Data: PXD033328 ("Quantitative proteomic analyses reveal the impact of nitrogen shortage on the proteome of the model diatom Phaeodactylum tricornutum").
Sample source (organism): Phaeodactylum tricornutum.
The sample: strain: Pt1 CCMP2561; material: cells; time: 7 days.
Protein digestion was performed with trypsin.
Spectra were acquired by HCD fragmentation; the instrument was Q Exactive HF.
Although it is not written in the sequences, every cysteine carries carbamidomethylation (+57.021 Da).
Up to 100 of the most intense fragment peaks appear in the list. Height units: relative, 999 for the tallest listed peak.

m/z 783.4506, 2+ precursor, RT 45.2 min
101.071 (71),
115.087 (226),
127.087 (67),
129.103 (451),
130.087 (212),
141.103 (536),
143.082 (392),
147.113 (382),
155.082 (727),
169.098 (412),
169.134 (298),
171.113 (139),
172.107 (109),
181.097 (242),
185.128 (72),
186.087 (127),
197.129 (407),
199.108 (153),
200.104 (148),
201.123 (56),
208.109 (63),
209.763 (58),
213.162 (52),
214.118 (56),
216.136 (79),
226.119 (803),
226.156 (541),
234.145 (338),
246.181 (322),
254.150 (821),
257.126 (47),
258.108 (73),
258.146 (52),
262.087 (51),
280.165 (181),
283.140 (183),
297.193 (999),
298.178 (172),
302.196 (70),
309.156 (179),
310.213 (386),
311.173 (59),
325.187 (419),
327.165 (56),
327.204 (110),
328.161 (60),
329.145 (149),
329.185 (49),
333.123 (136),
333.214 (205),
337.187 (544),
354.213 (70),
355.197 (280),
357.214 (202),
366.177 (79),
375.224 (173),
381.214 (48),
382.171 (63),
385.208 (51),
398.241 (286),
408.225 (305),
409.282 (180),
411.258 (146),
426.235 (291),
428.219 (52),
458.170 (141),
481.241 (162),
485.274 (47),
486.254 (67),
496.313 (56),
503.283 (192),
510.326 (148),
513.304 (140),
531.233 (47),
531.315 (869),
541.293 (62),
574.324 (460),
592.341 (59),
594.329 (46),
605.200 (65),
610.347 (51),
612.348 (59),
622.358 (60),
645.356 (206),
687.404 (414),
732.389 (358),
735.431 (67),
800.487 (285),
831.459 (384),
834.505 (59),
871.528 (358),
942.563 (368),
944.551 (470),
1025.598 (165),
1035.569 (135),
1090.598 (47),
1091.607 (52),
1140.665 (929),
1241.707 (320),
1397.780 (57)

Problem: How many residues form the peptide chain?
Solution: Number of residues: 16.

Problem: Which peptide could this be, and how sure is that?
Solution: APGVTPVIVSNPTVSK
How sure: very strong
Runners-up: none

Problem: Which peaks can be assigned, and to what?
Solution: 297.193: a4 | 1140.665: y11 | 531.315: y5 | 254.150: int PGV | 226.119: b3 | 141.103: a2 | 944.551: y9 | 129.103: y1-H2O | 325.187: b4 | 169.098: b2 | 310.213: int PVI | 831.459: y8 | 147.113: y1 | 732.389: y7 | 234.145: y2 | 1241.707: y12 | 408.225: b5-H2O | 426.235: b5 | 398.241: a5 | 355.197: int PGVT | 130.087: y1-NH3 | 645.356: y6 | 333.214: y3 | 280.165: int VTP-H2O | 409.282: int PVIV | 298.178: int VTP | 1025.598: y10-H2O | 411.258: int TPVI | 513.304: y5-H2O | 216.136: y2-H2O | 735.431: b8 | 208.109: b3-H2O | 622.358: b7 | 612.348: y12-H2O(2+) | 834.505: b9 | 496.313: int PVIVS | 258.146: int GVT | 385.208: int PTVS